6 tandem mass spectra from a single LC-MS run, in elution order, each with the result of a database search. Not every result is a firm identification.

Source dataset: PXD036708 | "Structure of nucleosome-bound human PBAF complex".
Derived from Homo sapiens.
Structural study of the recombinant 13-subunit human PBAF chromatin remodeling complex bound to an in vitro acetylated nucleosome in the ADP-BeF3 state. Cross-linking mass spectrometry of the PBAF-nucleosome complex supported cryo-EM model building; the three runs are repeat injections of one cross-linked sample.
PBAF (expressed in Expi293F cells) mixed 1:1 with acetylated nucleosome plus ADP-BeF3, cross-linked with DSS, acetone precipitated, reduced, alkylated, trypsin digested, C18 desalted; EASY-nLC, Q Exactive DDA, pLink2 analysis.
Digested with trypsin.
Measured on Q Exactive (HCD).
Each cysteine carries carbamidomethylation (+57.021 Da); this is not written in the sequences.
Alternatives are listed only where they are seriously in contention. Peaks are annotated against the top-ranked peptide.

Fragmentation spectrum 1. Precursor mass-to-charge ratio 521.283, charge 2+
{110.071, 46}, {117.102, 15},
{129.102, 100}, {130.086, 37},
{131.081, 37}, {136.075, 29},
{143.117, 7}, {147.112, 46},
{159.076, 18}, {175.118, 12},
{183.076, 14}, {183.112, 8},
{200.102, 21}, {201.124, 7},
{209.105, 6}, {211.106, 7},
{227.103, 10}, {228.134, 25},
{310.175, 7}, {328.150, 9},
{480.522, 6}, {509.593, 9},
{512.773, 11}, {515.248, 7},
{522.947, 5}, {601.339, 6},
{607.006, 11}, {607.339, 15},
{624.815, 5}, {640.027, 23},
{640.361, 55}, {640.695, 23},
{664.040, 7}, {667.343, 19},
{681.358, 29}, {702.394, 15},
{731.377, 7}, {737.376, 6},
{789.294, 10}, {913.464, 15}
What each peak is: 129.10 = y1-H2O | 147.11 = y1 | 130.09 = y1-NH3 | 136.08 = Y immonium | 913.46 = y7 | 512.77 = prec-NH3²⁺ | 310.18 = y2
Putative peptide: KPETIYYK (confidence 65%); or something unlisted (confidence 35%)

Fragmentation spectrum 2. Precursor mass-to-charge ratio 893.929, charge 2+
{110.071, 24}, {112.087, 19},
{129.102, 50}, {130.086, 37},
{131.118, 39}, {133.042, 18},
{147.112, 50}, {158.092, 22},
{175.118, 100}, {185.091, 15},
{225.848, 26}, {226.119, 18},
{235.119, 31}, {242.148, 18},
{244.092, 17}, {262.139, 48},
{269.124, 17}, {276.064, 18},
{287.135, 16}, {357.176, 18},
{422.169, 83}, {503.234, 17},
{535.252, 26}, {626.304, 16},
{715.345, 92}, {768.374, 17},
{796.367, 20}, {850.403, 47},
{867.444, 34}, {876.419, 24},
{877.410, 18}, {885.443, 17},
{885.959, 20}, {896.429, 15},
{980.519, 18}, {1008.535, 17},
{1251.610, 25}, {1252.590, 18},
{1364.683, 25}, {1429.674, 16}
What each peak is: 715.35 = y11²⁺ | 422.17 = y3 | 129.10 = y1-H2O | 147.11 = y1 | 262.14 = y2 | 130.09 = y1-NH3 | 235.12 = internal PH | 535.25 = y4 | 1364.68 = b11 | 1251.61 = b10 | 110.07 = H immonium | 876.42 = b7 | 796.37 = internal PHEREF | 112.09 = R-NH3 immonium | 357.18 = b3 | 133.04 = C(cam) immonium | 242.15 = b2 | 276.06 = internal CD | 244.09 = internal QD | 503.23 = b8²⁺ | 626.30 = b10²⁺ | 1429.67 = y11
Putative peptide: LQDPHEREFVICDK selected as M+1 (confidence 99%)
Bond coverage: 8 of 13
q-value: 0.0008
Species: Homo sapiens

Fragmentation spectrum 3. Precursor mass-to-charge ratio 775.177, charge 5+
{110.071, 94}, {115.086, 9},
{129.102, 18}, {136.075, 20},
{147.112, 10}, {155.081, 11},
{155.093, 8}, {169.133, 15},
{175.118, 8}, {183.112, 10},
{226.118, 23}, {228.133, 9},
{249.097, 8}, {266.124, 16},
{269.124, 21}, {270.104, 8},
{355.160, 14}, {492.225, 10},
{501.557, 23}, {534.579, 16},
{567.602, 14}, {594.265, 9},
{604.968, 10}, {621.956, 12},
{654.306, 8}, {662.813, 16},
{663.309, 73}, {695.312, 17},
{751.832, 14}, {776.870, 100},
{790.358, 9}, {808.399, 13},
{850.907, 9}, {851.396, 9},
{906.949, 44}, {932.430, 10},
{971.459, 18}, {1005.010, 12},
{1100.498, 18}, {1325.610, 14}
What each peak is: 110.07 = H immonium | 906.95 = y15²⁺ | 226.12 = internal KN(-nh3) | 501.56 = b14³⁺ | 269.12 = internal PGN | 136.08 = Y immonium | 129.10 = y1-H2O | 534.58 = b15³⁺ | 266.12 = b2 | 567.60 = b16³⁺ | 751.83 = b14²⁺ | 621.96 = b17³⁺ | 1005.01 = y17²⁺ | 155.08 = internal PG | 604.97 = y15³⁺ | 932.43 = b17²⁺ | 147.11 = y1 | 228.13 = internal NL | 850.91 = b16²⁺ | 654.31 = b18³⁺ | 249.10 = b2-NH3
Putative peptide: HQGTVTEDKN(-nh3)NASHVVYPVPGNLEEEEWVRPVMK (confidence 15%); or HQGTVTEDKNN(-nh3)ASHVVYPVPGNLEEEEWVRPVMK (confidence 15%); or something unlisted (confidence 70%)

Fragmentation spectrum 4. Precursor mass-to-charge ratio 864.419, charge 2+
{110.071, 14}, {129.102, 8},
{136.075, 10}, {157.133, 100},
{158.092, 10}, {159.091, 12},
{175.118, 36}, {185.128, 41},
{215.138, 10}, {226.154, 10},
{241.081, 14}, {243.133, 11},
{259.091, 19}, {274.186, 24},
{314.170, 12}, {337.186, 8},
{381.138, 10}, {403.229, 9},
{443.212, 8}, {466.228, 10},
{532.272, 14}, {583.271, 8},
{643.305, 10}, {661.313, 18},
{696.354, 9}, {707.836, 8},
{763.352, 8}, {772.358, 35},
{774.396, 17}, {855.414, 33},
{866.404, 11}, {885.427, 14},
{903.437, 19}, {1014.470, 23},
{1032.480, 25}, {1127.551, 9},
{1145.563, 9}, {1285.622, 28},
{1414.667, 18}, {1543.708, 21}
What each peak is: 157.13 = a2 | 185.13 = b2 | 175.12 = y1 | 772.36 = y13²⁺ | 855.41 = prec-H2O²⁺ | 1285.62 = y11 | 1032.48 = y8 | 274.19 = y2 | 1014.47 = y8-H2O | 1543.71 = y13 | 903.44 = y7 | 259.09 = internal EE | 1414.67 = y12 | 661.31 = y5 | 774.40 = y6 | 241.08 = internal EE-H2O | 532.27 = y4 | 885.43 = y7-H2O | 314.17 = b3 | 243.13 = internal IE | 158.09 = y1-NH3 | 215.14 = internal IE-CO | 403.23 = y3 | 1127.55 = y9-H2O | 1145.56 = y9 | 696.35 = b7 | 763.35 = y13-H2O²⁺ | 443.21 = b4 | 707.84 = y12²⁺ | 583.27 = b6
Putative peptide: AIEEGT(-h2o)LEEIEEEVR (confidence 85%); or something unlisted (confidence 15%)
Bond coverage: 12 of 14
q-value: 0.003
Species: Homo sapiens

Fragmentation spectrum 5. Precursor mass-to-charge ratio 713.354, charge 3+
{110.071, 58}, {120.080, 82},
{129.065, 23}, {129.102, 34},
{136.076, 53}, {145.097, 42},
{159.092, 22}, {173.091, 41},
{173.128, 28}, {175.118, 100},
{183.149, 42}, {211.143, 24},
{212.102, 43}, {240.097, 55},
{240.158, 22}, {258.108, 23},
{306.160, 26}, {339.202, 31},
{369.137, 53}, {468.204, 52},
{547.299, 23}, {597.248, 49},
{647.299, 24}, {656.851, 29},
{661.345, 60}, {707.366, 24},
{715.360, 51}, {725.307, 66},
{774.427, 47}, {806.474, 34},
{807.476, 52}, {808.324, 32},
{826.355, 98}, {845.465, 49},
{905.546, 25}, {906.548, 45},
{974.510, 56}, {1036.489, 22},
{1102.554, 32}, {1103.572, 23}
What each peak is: 175.12 = y1 | 826.36 = b7 | 725.31 = b6-H2O | 661.35 = y5 | 974.51 = y8 | 240.10 = b2-H2O | 369.14 = b3-H2O | 468.20 = b4-H2O | 845.47 = y7 | 597.25 = b5-H2O | 774.43 = y6 | 212.10 = internal QT(-h2o) | 183.15 = internal PL-CO | 1102.55 = y9 | 339.20 = internal PLQ | 656.85 = y11²⁺ | 306.16 = y2 | 211.14 = internal PL | 547.30 = y4 | 258.11 = b2 | 1036.49 = b9
Putative peptide: QEEVEQT(-h2o)PLQEALNQLMR (confidence 35%); or QEE(-h2o)VEQTPLQEALNQLMR (confidence 25%); or QEEVE(-h2o)QTPLQEALNQLMR (confidence 25%); or something unlisted (confidence 15%)
Species: Homo sapiens

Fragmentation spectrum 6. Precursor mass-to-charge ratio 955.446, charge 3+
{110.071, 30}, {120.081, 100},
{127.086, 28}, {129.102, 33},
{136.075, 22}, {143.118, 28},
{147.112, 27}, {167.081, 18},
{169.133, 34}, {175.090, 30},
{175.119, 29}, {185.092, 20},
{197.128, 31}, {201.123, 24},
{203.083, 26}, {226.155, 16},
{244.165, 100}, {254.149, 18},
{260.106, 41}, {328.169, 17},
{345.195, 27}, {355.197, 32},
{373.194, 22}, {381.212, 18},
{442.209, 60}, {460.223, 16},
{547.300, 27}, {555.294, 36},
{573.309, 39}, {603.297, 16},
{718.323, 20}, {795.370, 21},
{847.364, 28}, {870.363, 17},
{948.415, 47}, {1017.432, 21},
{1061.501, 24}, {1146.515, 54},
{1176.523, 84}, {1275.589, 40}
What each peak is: 244.17 = y2 | 120.08 = F immonium | 1176.52 = y10 | 442.21 = b5-H2O | 1146.52 = y20²⁺ | 948.42 = y8 | 260.11 = b3 | 1275.59 = y11 | 573.31 = b6 | 555.29 = b6-H2O | 169.13 = internal PV-CO | 129.10 = y1-H2O | 355.20 = y3-H2O | 197.13 = internal PV | 175.09 = a2 | 847.36 = y7 | 147.11 = y1 | 345.20 = a4 | 203.08 = b2 | 201.12 = internal IS | 1061.50 = y9 | 373.19 = b4 | 718.32 = y6 | 185.09 = internal PS | 381.21 = internal PSPV | 167.08 = internal PS-H2O | 328.17 = internal PVM | 603.30 = y5 | 460.22 = b5 | 226.16 = y2-H2O
Putative peptide: AMGISIPSPVMEN(deam)NFVDLTEDTEEPK (confidence 40%); or AMGISIPSPVMENN(deam)FVDLTEDTEEPK (confidence 20%); or AMGISIPSPVMENNFVDLTEDTEEPK selected as M+1 (confidence 20%); or something unlisted (confidence 20%)
Species: Homo sapiens